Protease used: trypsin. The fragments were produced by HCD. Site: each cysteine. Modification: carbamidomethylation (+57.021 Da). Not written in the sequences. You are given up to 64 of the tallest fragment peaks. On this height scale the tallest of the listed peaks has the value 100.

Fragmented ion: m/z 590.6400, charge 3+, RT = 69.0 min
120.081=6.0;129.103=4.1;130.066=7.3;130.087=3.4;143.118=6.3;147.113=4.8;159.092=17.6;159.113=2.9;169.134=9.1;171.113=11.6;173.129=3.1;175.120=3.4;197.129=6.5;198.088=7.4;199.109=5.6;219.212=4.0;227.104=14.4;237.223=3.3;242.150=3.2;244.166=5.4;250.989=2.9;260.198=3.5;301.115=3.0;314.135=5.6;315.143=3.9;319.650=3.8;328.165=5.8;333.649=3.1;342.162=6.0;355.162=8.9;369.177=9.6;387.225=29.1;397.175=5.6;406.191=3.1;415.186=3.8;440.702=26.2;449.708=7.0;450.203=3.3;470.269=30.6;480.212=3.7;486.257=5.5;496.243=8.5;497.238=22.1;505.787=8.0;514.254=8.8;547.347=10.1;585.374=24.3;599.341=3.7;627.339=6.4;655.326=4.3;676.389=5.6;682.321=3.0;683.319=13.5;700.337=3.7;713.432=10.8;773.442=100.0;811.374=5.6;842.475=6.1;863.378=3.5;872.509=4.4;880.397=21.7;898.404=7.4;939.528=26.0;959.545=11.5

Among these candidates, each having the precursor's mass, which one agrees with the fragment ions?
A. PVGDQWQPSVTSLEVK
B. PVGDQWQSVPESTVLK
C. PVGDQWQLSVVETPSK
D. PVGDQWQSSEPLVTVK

PVGDQWQSVPESTVLK, option B. The matched b and y ions number 8 for A, 14 for B, 7 for C and 9 for D.

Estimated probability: 90%
Peak labels:
129.10	y(1)-H2O+
130.09	y(1)-NH3+
147.11	y(1)+
159.09	immonium W
169.13	a(2)+
197.13	b(2)+
199.11	internal-PE-CO
227.10	internal-PE
260.20	y(2)+
301.12	internal-GDQ
314.14	internal-PES
369.18	b(4)+
387.23	y(7)++
415.19	internal-PEST
480.21	b(5)-NH3+
497.24	b(5)+
514.25	internal-PESTV
547.35	y(5)+
627.34	internal-PESTVL
655.33	a(6)+
676.39	y(6)+
683.32	b(6)+
773.44	y(7)+
811.37	b(7)+
872.51	y(8)+
880.40	b(8)-H2O+
898.40	b(8)+
959.55	y(9)+